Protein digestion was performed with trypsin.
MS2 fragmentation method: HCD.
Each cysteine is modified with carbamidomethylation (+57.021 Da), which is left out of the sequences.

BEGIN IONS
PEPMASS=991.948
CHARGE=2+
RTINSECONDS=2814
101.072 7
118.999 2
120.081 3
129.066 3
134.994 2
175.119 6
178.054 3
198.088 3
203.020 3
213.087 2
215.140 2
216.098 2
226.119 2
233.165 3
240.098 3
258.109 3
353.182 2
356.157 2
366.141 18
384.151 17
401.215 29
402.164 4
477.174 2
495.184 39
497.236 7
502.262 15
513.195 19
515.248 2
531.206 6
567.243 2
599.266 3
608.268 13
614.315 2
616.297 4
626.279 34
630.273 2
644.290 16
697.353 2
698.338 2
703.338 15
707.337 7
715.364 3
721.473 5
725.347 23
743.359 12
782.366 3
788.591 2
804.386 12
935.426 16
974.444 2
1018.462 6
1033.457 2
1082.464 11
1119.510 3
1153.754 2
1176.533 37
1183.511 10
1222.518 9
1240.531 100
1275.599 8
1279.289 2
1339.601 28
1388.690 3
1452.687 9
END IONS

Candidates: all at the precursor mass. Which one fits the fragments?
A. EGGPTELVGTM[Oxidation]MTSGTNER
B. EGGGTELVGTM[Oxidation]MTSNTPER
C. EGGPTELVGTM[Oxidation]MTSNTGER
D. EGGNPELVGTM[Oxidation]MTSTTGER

B: EGGGTELVGTM[Oxidation]MTSNTPER. Number of matched b and y ions: 1 for A, 15 for B, 1 for C and 1 for D.

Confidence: almost certain, 98%
Identified fragments:
1240.53: y11
1176.53: y11-CH4SO
626.28: b7-H2O
401.22: y3
1339.60: y12
725.35: b8-H2O
513.20: b6-H2O
384.15: b5-H2O
644.29: b7
935.43: y8
703.34: y6
502.26: y4
743.36: b8
804.39: y7
1082.46: y9
1183.51: y10
1222.52: y11-H2O
1452.69: y13
1275.60: y12-CH4SO
1018.46: y9-CH4SO
531.21: b6
175.12: y1
402.16: b5
616.30: a7
715.36: a8
1388.69: y13-CH4SO
1119.51: y10-CH4SO
782.37: b9-H2O
216.10: a3